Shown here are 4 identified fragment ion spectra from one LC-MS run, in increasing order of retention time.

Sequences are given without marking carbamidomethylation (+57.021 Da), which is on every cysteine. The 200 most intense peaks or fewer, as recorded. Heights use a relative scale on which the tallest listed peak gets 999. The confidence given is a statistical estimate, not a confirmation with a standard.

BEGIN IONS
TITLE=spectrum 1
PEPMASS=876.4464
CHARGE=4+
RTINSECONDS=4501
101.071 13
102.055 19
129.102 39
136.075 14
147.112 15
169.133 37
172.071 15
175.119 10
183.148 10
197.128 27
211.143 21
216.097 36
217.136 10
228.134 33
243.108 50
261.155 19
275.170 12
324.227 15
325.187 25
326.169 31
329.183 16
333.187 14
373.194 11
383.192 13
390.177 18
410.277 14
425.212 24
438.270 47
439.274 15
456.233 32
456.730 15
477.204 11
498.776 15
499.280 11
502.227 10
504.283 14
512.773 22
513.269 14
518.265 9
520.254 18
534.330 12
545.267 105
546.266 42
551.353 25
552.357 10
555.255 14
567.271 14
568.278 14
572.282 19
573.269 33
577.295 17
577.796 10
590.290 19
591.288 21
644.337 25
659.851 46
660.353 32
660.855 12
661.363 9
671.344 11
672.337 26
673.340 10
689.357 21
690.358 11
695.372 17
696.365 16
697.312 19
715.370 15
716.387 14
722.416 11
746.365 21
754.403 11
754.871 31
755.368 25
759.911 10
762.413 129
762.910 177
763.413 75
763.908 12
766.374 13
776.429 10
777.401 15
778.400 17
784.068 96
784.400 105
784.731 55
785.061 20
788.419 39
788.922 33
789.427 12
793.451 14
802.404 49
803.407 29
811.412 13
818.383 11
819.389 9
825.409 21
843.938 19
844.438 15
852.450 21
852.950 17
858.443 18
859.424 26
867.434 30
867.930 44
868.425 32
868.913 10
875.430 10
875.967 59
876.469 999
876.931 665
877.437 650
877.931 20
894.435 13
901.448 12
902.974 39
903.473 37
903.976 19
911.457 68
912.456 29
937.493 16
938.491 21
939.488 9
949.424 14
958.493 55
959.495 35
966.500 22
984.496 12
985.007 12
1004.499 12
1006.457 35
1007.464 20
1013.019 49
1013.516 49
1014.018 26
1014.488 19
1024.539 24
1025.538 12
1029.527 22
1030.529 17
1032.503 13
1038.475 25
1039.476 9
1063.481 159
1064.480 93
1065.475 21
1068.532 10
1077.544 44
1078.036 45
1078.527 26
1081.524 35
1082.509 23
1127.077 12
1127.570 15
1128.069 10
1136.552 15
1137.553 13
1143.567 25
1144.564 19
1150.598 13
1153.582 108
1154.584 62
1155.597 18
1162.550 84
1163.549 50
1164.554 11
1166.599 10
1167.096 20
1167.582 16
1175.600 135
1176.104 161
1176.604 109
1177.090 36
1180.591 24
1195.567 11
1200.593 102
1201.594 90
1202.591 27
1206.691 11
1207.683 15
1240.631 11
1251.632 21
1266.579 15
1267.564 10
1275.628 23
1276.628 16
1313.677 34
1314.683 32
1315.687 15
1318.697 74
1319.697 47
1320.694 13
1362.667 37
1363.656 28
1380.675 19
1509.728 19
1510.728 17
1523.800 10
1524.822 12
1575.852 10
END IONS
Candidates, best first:
#1 TNLKPEGGNLEPVEGYTQGSLPANVEIKYEQK (0.99)
Precursor mass error: -1.8 ppm
Precursor neutral mass: 3501.756 Da
Residues whose order the peaks leave open: T1-N2, K4-N9, P22-A23, N24-V25, E26-I27, Y29-E30
What each peak is:
- 1176.104: y21^2+ 13C
- 1175.600: y21^2+
- 1176.604: y21^2+ 13C2
- 1153.582: b11
- 784.400: y21^3+ 13C
- 784.068: y21^3+
- 1318.697: y11
- 911.457: b9
- 1154.584: b11 13C
- 784.731: y21^3+ 13C2
- 1013.019: y18^2+
- 1013.516: y18^2+ 13C
- 1319.697: y11 13C
- 659.851: y11^2+
- 1078.036: y19^2+ 13C
- 1077.544: y19^2+
- 788.419: y14^2+
- 902.974: y16^2+
- 129.102: y1-H2O
- 903.473: y16^2+ 13C
- 216.097: b2
- 1177.090: b23^2+
- 788.922: y14^2+ 13C
- 456.233: b9^2+
- 660.353: y11^2+ 13C
- 326.169: internal EPV
- 912.456: b9 13C
- 1014.018: y18^2+ 13C2
- 1024.539: b10
- 512.773: b10^2+
- 852.450: y15^2+
- 1167.096: y21-NH3^2+
- 785.061: y21^3+ 13C3
- 102.055: imm(E)
- 903.976: y16^2+ 13C2
- 843.938: y15-NH3^2+
- 1155.597: b11 13C2
- 577.295: b11^2+
- 852.950: y15^2+ 13C
- 695.372: y5
- 937.493: y7
- 329.183: b3
- 844.438: y15-NH3^2+ 13C
- 1136.552: b11-NH3
- 147.112: y1
- 1127.570: y20^2+ 13C
- 716.387: y12^2+
- 567.271: y4
- 333.187: b6-H2O^2+
- 136.075: imm(Y)
- 1150.598: y9
- 383.192: internal PVEG
- 1137.553: b11-NH3 13C
- 101.071: imm(Q)
- 894.435: b9-NH3
- 1320.694: y11 13C2
- 984.496: y17^2+
- 789.427: y14^2+ 13C2
- 660.855: y11^2+ 13C2
- 1127.077: y20^2+
- 275.170: y2
- 1004.499: y18-NH3^2+
- 1025.538: b10 13C
- 1068.532: y19-H2O^2+
- 1128.069: y20^2+ 13C2
- 577.796: b11^2+ 13C
- 759.911: y13^2+
- 1166.599: y21-H2O^2+
Apparently also in the isolation window: INPLIGNAGVSAVPDSAR, 2+, precursor 875.97. Ions: y1 175.119, b2 228.134, b3 325.187, b4 438.270, y5 545.267, b5 551.353, y6 644.337, y7 715.370, b7 722.416, b8 793.451, y8 802.404, y10 958.493, y11 1029.527, y12 1143.567, y13 1200.593, y14 1313.677

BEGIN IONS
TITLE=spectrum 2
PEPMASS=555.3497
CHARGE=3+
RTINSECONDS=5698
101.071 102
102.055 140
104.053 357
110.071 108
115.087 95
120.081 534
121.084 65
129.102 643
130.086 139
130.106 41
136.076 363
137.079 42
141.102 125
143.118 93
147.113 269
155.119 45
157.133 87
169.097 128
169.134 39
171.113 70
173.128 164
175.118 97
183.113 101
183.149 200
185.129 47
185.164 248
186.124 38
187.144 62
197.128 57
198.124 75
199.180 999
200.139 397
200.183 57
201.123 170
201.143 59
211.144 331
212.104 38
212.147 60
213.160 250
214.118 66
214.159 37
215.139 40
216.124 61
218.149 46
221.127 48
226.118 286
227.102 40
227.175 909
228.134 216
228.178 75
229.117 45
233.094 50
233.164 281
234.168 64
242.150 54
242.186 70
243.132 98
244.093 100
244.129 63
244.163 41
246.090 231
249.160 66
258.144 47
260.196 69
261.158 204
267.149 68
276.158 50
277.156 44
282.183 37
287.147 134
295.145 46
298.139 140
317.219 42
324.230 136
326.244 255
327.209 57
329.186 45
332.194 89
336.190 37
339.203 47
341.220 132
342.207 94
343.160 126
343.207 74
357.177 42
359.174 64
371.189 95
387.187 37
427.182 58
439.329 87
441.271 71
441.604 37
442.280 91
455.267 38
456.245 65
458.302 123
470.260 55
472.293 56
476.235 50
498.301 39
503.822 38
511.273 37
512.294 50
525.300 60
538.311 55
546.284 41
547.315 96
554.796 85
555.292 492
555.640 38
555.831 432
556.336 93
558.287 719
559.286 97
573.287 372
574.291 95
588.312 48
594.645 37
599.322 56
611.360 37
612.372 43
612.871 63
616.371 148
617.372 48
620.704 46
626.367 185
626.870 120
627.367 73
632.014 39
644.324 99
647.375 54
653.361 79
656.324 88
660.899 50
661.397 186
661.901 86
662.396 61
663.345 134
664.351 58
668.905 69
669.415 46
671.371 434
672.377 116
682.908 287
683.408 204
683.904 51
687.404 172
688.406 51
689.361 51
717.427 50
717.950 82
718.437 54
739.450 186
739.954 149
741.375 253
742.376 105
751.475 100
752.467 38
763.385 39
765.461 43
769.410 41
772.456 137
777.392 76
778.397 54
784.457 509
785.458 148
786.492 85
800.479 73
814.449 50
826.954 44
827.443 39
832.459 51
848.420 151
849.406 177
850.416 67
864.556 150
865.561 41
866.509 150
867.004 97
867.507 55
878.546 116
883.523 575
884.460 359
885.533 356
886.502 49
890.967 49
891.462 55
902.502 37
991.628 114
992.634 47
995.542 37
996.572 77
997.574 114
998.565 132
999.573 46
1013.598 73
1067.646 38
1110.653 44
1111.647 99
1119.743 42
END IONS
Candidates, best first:
#1 LLIKEPGILAGIEVAK (0.90)
Precursor mass error: -0.7 ppm
Precursor neutral mass: 1663.027 Da
Residues whose order the peaks leave open: I3-E5, P6-G7, G11-E13
What each peak is:
- 199.180: a2
- 227.175: b2
- 129.102: y1-H2O
- 200.139: y2-H2O
- 147.113: y1
- 687.404: y7
- 201.123: y2-NH3
- 864.556: b8
- 616.371: y6
- 102.055: imm(E)
- 130.086: y1-NH3
- 751.475: b7
- 228.178: b2 13C
- 800.479: y8
- 201.143: y2-H2O 13C
- 200.183: a2 13C
- 688.406: y7 13C
- 617.372: y6 13C
- 218.149: y2
- 317.219: y3
- 130.106: y1-H2O 13C
- 865.561: b8 13C
- 1067.646: y11
Apparently also in the isolation window: LLVILPEANK, 2+, precursor 555.35. Ions: y2 261.158, b3 326.244, y3 332.194, b4 439.329, y5 558.287, y6 671.371, y7 784.457, y8 883.523

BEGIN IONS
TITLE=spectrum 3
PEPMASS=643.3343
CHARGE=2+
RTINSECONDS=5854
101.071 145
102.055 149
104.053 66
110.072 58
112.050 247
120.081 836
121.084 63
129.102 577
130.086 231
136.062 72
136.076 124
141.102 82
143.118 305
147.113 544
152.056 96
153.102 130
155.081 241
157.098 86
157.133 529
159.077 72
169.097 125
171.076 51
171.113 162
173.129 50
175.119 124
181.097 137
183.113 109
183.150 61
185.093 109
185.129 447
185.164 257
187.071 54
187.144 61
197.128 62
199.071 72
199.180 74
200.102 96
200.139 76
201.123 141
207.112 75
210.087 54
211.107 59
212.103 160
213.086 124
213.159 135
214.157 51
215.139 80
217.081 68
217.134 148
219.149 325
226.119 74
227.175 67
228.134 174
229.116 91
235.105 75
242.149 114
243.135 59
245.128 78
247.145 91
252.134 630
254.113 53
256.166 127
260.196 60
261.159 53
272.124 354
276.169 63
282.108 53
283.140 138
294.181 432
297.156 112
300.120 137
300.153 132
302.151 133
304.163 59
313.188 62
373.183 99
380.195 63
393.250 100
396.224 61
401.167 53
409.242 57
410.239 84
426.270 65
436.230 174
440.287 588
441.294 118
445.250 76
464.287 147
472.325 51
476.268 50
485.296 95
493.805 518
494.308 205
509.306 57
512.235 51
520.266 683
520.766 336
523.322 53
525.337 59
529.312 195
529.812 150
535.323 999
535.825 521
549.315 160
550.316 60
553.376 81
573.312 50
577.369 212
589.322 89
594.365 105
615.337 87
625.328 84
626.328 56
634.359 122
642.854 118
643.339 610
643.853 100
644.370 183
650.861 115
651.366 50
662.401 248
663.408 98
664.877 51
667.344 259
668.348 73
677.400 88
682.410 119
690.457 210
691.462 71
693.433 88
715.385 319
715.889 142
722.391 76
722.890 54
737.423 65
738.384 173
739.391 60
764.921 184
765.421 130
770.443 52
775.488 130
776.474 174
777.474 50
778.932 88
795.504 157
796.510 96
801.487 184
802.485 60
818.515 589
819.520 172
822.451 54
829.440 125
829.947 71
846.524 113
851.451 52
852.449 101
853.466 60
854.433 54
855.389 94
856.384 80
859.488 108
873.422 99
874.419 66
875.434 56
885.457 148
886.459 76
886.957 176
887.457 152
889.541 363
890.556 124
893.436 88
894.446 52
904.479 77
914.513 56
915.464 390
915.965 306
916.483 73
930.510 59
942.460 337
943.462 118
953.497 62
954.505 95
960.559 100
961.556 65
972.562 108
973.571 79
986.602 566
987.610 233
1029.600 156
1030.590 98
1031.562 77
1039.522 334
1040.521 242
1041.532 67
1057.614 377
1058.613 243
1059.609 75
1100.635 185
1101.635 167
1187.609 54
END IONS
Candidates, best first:
#1 FVPGFAPEFFK (0.99)
Precursor mass error: -0.2 ppm
Precursor neutral mass: 1284.654 Da
Residues whose order the peaks leave open: F1-V2, P3-G4, P7-F9
What each peak is:
- 120.081: imm(F)
- 520.266: y9^2+
- 129.102: y1-H2O
- 147.113: y1
- 294.181: y2
- 520.766: y9^2+ 13C
- 1039.522: y9
- 219.149: a2
- 667.344: y5
- 1040.521: y9 13C
- 130.086: y1-NH3
- 738.384: y6
- 102.055: imm(E)
- 885.457: y7
- 302.151: internal PGF
- 247.145: b2
- 886.459: y7 13C
- 668.348: y5 13C
- 1041.532: y9 13C2
- 121.084: imm(F) 13C
- 276.169: y2-H2O
- 739.391: y6 13C

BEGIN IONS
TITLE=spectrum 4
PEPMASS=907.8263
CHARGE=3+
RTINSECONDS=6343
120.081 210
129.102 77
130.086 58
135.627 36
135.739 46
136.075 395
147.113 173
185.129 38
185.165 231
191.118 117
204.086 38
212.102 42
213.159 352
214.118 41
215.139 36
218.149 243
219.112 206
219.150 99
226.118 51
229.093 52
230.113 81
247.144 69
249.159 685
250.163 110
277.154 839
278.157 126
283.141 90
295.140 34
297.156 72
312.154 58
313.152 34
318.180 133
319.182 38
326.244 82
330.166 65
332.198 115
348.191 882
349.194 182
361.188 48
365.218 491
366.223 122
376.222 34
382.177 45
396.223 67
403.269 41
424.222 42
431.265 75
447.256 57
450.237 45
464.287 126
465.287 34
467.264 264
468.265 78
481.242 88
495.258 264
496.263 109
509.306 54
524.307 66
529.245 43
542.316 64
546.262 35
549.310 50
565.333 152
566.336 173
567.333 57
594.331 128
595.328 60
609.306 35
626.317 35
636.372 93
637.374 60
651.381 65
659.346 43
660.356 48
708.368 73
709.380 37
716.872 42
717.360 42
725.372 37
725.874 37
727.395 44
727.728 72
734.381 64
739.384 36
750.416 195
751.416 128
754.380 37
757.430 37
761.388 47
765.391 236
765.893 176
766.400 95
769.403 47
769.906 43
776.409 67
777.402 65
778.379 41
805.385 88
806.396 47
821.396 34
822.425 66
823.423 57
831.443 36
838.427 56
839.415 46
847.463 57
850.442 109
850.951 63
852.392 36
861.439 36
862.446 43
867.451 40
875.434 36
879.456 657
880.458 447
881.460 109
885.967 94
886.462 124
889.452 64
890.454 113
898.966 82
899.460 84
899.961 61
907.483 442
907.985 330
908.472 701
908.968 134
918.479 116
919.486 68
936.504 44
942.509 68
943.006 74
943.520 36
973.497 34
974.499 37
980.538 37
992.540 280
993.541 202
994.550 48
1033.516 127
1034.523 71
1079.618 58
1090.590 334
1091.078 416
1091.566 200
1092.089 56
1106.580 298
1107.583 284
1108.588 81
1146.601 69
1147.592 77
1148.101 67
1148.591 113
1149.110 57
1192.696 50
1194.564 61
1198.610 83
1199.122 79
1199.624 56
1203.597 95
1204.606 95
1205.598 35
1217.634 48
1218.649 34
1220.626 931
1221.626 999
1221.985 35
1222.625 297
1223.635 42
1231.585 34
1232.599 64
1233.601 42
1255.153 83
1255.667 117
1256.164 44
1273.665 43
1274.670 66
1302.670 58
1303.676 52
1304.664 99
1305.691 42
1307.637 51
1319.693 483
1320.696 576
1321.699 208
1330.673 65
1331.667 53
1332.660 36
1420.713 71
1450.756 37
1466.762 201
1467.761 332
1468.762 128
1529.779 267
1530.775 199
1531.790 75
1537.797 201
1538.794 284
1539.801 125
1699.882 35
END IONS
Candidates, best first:
#1 LVLTDPAQLAGLPQSAIDAAAETAKEK (0.99)
Precursor mass error: -0.9 ppm
Precursor neutral mass: 2720.457 Da
Residues whose order the peaks leave open: L1-V2, T4-D5, P6-Q8, A21-E26
What each peak is:
- 213.159: b2
- 1090.590: y22^2+
- 1529.779: y15
- 765.391: y15^2+
- 185.165: a2
- 1530.775: y15 13C
- 765.893: y15^2+ 13C
- 147.113: y1
- 1033.516: y10
- 886.462: y18^2+ 13C
- 918.479: y9
- 850.442: y17^2+
- 1304.664: y13
- 766.400: y15^2+ 13C2
- 885.967: y18^2+
- 1198.610: y24^2+
- 1255.153: y25^2+
- 326.244: b3
- 1199.122: y24^2+ 13C
- 129.102: y1-H2O
- 1531.790: y15 13C2
- 943.006: y19^2+ 13C
- 708.368: y14-NH3^2+
- 1034.523: y10 13C
- 1146.601: y11
- 942.509: y19^2+
- 919.486: y9 13C
- 776.409: y7
- 524.307: b5-H2O
- 542.316: b5
- 850.951: y17^2+ 13C
- 130.086: y1-NH3
- 1079.618: b11
- 847.463: y8
- 1199.624: y24^2+ 13C2
- 1192.696: b12
- 1217.634: y12
- 424.222: y8^2+
- 716.872: y14^2+
- 1699.882: y17
Apparently also in the isolation window: YLAFVNNIENATVFAK, 2+, precursor 907.48. Ions: y2 218.149, b2 277.154, b3 348.191, y3 365.218, y4 464.287, b4 495.258, y5 565.333, b5 594.331, y6 636.372, y7 750.416, y8 879.456, y9 992.540, y10 1106.580, y11 1220.626, y12 1319.693, y13 1466.762, y14 1537.797

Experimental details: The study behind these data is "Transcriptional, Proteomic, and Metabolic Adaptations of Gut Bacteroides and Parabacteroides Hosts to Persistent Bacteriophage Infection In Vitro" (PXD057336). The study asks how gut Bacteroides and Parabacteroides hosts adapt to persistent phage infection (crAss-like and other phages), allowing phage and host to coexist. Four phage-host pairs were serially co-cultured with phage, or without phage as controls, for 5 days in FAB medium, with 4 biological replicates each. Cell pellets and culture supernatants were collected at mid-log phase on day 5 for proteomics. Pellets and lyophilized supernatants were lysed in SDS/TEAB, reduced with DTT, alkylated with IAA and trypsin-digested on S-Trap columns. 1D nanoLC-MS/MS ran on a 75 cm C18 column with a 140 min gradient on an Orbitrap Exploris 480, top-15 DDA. Digestion of the proteins employed trypsin. Mass spectrometer Orbitrap Exploris 480, fragmentation HCD.